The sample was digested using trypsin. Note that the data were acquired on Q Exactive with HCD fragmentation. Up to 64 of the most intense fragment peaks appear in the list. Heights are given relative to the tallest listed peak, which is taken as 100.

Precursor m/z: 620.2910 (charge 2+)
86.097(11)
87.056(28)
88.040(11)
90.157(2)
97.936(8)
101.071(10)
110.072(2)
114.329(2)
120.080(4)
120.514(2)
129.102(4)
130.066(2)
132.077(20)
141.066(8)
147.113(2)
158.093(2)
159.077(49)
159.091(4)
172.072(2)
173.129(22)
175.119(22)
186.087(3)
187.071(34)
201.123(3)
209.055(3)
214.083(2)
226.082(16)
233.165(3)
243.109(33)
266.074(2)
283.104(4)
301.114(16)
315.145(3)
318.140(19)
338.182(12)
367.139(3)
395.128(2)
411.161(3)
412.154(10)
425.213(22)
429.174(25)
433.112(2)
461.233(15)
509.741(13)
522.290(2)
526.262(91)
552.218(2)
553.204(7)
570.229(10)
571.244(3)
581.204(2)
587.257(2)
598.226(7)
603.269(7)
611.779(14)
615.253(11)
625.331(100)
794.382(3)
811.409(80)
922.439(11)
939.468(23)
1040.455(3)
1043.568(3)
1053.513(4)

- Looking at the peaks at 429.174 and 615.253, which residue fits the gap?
  Gap: 186.079 | Match: tryptophan (W) | Residue mass: 186.079

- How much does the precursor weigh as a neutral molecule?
  The calculation (m/z − 1.00728) × 2 returns 1238.567 Da.

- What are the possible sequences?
  DANQWVTSYR
P(correct): 0.99

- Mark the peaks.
  87.056 Imm-N, 88.040 a1+, 101.071 Imm-Q, 158.093 y1-NH3+, 159.077 a2+, 159.091 Imm-W, 173.129 VT-CO internal, 175.119 y1+, 186.087 AN internal, 187.071 b2+, 201.123 VT internal, 243.109 NQ internal, 283.104 b3-H2O+, 301.114 b3+, 315.145 QW internal, 338.182 y2+, 411.161 b4-H2O+, 425.213 y3+, 429.174 b4+, 461.233 y7-H2O++, 526.262 y4+, 587.257 a5+, 598.226 b5-NH3+, 611.779 precursor-NH3++, 615.253 b5+, 625.331 y5+, 794.382 y6-NH3+, 811.409 y6+, 922.439 y7-NH3+, 939.468 y7+, 1053.513 y8+